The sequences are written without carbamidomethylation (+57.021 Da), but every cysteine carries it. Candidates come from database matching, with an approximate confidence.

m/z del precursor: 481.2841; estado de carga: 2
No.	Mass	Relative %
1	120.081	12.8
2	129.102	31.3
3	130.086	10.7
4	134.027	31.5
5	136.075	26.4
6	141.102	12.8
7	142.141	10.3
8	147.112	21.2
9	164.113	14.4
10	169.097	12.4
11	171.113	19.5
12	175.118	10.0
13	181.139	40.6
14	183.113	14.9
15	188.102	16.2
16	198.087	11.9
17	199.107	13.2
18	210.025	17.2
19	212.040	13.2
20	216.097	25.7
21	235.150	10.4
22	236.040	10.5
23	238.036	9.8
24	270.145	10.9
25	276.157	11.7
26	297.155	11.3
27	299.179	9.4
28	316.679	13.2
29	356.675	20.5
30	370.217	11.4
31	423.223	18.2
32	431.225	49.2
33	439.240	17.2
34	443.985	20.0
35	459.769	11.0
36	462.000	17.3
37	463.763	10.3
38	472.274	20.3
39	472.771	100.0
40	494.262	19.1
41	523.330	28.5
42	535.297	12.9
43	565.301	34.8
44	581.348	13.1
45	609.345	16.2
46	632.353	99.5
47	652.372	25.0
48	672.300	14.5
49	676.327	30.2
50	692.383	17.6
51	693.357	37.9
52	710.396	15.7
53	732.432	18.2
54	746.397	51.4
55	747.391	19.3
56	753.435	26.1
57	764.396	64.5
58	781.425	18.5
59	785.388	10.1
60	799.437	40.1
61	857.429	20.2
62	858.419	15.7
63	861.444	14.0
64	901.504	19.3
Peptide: R(+6)FEGLTAR(+6)
Match confidence: 99%
Alternative assignments: none
Molecular formula: C29[13C]12H68N14O12
Mass error: -0.8 ppm
Intensity explained: 34%
Protein match: Serine/threonine-protein kinase 38 (STK38, Q15208)
Location: 447-454
Taxon: Homo sapiens
Observed mass: 960.554 Da
Order taken from the database: G4-L5
Assigned peaks:
181.14,y1
523.33,y5
652.37,y6
799.44,y7
439.24,b3
609.35,b5
710.40,b6
781.43,b7
164.11,y1-NH3
235.15,y2-NH3
692.38,b6-H2O
764.40,b7-NH3
581.35,a5
753.44,a7
472.27,prec-H2O++
472.77,prec-NH3++
120.08,Imm-F

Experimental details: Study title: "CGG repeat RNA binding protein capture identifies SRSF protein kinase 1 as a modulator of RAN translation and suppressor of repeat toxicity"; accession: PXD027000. Derived from Homo sapiens. The sample: strain: HEK293T; material: cells; extract: FLAG pull-down of PP7-tagged RNA. Digestion enzyme: trypsin. MS/MS on Orbitrap Fusion, fragmentation by HCD.